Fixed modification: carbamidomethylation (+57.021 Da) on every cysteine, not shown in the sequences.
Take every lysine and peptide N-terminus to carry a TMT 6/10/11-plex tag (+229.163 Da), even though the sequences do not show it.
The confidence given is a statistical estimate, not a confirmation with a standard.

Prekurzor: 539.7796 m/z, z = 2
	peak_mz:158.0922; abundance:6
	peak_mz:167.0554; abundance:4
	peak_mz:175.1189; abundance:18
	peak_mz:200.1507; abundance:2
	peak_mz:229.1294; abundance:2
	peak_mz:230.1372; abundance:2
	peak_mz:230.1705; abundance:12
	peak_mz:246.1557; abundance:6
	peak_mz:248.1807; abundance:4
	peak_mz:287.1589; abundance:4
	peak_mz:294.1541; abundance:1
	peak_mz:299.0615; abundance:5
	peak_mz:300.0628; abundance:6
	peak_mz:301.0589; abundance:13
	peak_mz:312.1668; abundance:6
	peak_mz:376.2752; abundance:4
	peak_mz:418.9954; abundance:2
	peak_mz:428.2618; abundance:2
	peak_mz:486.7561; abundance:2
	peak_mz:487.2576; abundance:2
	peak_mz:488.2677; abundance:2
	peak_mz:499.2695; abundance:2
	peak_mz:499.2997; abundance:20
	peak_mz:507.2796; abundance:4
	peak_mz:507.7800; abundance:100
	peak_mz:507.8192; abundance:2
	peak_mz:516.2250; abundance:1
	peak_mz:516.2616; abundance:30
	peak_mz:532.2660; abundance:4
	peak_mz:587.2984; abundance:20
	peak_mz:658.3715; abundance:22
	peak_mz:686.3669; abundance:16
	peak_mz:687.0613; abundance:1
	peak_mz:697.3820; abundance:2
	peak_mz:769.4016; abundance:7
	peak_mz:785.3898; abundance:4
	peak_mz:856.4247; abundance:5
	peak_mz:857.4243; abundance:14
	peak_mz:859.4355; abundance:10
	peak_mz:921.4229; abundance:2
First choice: GNDAVM[+15.9949]AR
Confidence in the match: 99%
Lower-ranked matches: -
Mods: oxidation on M6
Explained intensity: 71%
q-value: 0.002
Protein: Cytoplasmic aconitate hydratase (ACO1, P21399)
Taxon: Homo sapiens
Precursor neutral mass: 1077.545 Da
Peak annotations:
507.7800 → prec-CH4SO(2+)
516.2616 → b3
658.3715 → a5
587.2984 → b4
499.2997 → y5-CH4SO
175.1189 → y1
686.3669 → b5
230.1705 → cleaved tag
769.4016 → b6-CH4SO
158.0922 → y1-NH3
246.1557 → y2
488.2677 → a3
229.1294 → y2-NH3
428.2618 → y4-CH4SO

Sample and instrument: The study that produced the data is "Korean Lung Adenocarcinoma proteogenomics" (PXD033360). This sample is of Homo sapiens origin. Protease used: trypsin. Tandem mass spectra were obtained on Q Exactive by means of HCD fragmentation.